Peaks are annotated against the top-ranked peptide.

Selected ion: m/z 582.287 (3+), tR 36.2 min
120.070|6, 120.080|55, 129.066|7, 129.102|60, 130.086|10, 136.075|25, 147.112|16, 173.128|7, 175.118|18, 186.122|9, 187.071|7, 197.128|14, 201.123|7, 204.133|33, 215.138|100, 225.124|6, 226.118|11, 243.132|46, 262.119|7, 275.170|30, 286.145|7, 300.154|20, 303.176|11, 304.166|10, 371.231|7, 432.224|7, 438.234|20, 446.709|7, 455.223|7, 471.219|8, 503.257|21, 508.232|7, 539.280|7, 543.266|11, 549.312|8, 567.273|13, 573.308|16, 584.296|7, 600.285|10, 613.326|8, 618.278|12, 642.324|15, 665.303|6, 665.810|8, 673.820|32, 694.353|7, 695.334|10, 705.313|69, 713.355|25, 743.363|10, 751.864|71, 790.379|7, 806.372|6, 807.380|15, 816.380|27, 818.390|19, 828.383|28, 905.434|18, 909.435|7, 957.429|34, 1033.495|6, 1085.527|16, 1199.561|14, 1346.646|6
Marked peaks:
ion	m/z
y1 +K	147.112
y2 +G	204.133
y3 +A	275.170
y4 +Y	438.234
y6 +GF	642.324
y7 +A	713.355
y8 +D	828.383
y9 +E	957.429
y10 +K	1085.527
y10^2	543.266
y11 +N	1199.561
y11^2	600.285
y12 +F	1346.646
y12^2	673.820
y14^2 +GV	751.864
y15^2 +E	816.380
b2 +LE	243.132
b3 +G	300.154
y1-18	129.102
y1-17	130.086
y2-18	186.122
y12-17^2	665.303
y15-18^2	807.380
b2-18	225.124
b9-17^2	508.232
a2	215.138
internal AG	129.066
internal EG	187.071
internal FN	262.119
internal GVF	304.166
immonium F	120.080
immonium Y	136.075
y12-17^2 iso1	665.810
Proposed peptides:
  LEGVFNKEDAGFYAGK [high, 99%]
Chemical formula: C80H117N19O25
Calculated monoisotopic mass: 1743.8468 Da
Explained intensity: 68%
Precursor neutral mass: 1743.839 Da

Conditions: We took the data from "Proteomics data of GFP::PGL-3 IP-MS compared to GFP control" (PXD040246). Derived from Caenorhabditis elegans. Sample conditions: material: embryos; treatment: heat stress (26 °C); extract: GFP-Trap immunoprecipitation. Proteins were subjected to digestion with trypsin. The fragmentation method was HCD, and the measurements were made on Orbitrap Exploris 480.